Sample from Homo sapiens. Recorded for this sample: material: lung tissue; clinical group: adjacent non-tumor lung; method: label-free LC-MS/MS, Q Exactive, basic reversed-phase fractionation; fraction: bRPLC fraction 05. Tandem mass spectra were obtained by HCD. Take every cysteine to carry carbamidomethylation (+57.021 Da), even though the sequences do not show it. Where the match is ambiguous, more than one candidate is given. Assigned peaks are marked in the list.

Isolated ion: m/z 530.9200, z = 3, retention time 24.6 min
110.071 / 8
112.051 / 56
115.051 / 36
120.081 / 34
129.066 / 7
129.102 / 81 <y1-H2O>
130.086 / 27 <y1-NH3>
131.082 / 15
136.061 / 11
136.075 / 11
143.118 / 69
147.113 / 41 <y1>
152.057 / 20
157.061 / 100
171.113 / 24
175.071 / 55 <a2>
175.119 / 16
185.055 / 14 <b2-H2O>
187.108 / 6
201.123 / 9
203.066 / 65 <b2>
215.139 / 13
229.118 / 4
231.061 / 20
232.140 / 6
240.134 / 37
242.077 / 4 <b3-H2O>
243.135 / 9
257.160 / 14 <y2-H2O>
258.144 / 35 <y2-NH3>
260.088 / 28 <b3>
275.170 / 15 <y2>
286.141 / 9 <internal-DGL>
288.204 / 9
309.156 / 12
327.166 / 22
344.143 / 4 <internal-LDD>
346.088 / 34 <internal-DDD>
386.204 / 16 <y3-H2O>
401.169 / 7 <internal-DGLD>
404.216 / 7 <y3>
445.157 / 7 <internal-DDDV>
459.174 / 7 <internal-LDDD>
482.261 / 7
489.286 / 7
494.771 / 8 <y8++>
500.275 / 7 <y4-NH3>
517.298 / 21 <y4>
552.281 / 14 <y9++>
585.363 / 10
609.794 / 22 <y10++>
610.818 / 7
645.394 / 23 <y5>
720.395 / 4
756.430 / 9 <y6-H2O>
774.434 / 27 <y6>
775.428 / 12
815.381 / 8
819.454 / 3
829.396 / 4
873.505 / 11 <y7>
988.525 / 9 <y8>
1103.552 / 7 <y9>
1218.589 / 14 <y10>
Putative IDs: {"SDGLDDDVEKLEQK": "confident, 99%"}
Elemental formula: C65H107N17O29
Matched intensity: 51%
Bond coverage: 12 of 13